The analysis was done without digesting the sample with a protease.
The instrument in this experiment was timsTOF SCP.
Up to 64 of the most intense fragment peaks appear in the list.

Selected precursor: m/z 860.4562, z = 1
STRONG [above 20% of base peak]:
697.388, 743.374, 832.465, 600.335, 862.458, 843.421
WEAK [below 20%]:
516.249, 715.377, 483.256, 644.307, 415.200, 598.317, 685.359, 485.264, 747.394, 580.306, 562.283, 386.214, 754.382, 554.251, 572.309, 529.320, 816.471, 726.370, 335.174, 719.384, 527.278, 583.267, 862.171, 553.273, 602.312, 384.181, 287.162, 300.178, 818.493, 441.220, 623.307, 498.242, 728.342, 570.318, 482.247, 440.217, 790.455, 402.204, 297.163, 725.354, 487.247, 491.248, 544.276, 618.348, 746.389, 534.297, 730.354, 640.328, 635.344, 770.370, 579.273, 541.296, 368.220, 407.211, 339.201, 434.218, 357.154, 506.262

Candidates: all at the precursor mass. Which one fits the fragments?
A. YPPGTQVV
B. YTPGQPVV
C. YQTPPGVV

Candidate A. Series b and y, matched ions: 6 for A, 3 for B and 3 for C.

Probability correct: 99%
Fragment annotation:
415.200 → b4
483.256 → internal PGTQV
485.264 → y5-H2O
498.242 → b5-H2O
516.249 → b5
580.306 → internal PPGTQV
600.335 → y6
644.307 → b6
697.388 → y7
715.377 → a7
725.354 → b7-H2O
743.374 → b7
843.421 → p-NH3